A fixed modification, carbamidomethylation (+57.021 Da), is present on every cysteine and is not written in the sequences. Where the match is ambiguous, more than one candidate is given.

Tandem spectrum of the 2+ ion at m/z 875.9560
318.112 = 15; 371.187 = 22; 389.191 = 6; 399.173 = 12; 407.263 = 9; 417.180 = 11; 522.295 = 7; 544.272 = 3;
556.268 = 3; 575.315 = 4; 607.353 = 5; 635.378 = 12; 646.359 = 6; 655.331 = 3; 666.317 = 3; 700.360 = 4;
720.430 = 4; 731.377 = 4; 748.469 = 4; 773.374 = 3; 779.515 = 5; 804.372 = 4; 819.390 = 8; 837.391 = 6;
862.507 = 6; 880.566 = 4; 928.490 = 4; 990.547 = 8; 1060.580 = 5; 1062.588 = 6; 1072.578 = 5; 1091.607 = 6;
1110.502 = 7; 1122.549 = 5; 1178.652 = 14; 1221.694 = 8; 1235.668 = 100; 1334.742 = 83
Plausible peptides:
* EMGVVGSTQNILDFIK [99%]
Modifications: none; Molecular formula: C77H127N19O25S; Calculated monoisotopic mass: 1749.8971 Da; Share of listed intensity explained: 68%; Bond coverage: 11 of 15; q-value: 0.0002; Precursor neutral mass: 1749.897 Da; Order taken from the database: E1-G3, F14-K16
Peak annotations:
  318.112 b3
  399.173 b4-18
  407.263 y3
  417.180 b4
  522.295 y4
  635.378 y5
  748.469 y6
  862.507 y7
  990.547 y8
  1091.607 y9
  1178.652 y10
  1235.668 y11
  1334.742 y12

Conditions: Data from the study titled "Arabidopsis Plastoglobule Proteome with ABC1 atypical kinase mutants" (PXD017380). Sample organism: Arabidopsis thaliana. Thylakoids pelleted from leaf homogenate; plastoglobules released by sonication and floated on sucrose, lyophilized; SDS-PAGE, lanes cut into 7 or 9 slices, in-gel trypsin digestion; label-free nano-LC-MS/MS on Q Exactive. The digesting enzyme was trypsin. Mass spectrometer: Q Exactive.